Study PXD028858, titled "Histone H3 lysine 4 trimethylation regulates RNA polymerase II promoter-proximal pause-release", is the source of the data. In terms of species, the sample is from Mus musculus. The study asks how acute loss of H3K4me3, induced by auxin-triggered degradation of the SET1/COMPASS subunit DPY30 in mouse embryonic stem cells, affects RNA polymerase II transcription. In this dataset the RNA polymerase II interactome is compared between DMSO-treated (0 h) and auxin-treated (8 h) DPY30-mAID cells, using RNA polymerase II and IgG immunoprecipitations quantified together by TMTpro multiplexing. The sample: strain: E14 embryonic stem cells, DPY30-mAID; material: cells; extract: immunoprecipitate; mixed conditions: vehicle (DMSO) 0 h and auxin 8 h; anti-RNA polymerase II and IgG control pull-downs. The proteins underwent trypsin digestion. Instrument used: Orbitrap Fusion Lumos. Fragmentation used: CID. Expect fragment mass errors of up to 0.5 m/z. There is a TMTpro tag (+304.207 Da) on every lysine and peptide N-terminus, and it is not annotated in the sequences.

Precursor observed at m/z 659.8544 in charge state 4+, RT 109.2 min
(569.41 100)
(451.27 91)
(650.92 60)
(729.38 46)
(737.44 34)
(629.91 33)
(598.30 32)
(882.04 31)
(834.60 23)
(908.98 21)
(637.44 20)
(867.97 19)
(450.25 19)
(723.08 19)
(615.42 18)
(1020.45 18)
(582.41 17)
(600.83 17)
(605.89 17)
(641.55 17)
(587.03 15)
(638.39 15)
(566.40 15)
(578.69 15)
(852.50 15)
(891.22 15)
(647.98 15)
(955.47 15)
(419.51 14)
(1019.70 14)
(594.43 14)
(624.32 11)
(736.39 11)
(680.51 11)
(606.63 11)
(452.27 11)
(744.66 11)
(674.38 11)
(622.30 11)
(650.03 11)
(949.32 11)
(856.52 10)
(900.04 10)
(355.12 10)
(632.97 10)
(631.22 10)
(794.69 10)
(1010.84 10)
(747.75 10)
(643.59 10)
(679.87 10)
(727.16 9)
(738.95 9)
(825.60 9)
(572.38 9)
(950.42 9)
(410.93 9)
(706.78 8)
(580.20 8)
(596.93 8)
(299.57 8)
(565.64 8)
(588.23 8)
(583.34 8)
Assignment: GYLVTQDELDQTLEEFK (prob. 0.90)
Elemental formula: C106[13C]14H188N22[15N]4O39 | Bond coverage: 8 of 16 | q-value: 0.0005 | Measured neutral mass: 2635.388 Da | Residues whose order the peaks leave open: G1-V4, Q6-E8, L9-T12
Fragment matches: 299.57 y2²⁺, 451.27 y1, 452.27 y1+i, 598.30 y2, 605.89 b8²⁺, 737.44 b4, 834.60 b12²⁺, 856.52 y4, 882.04 b13-H2O²⁺, 891.22 b13²⁺ or y12-H2O²⁺, 900.04 y12²⁺, 955.47 b14²⁺